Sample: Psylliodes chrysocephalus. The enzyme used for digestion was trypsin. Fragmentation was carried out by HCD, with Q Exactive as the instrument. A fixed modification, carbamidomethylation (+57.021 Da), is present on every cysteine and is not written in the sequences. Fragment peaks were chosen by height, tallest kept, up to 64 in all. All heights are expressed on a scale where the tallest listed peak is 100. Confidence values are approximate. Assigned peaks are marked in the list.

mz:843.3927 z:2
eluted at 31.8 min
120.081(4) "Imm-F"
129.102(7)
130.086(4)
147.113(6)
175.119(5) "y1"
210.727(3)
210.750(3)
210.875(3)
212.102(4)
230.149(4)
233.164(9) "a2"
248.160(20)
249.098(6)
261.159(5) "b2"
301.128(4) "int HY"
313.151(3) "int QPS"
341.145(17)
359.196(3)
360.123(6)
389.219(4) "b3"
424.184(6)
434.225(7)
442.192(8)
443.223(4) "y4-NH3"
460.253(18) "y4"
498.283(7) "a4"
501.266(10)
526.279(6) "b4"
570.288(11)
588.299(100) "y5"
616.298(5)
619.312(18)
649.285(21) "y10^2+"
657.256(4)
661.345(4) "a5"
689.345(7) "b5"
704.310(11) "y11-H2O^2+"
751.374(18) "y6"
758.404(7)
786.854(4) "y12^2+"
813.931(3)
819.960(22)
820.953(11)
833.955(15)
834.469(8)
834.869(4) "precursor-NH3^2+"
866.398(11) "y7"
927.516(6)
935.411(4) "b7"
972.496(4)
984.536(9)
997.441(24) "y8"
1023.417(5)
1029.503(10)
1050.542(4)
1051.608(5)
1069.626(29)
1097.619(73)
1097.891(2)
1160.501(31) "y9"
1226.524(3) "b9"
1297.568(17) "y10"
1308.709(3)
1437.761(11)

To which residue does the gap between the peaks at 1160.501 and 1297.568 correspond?
Spacing 137.067 -> histidine (H), residue mass 137.059.

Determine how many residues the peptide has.
A total of 13 residues.

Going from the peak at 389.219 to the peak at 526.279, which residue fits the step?
The spacing of 137.060 matches histidine (H), whose residue mass is 137.059.

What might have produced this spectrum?
LFQHYMDYQPSTR (prob. 99%)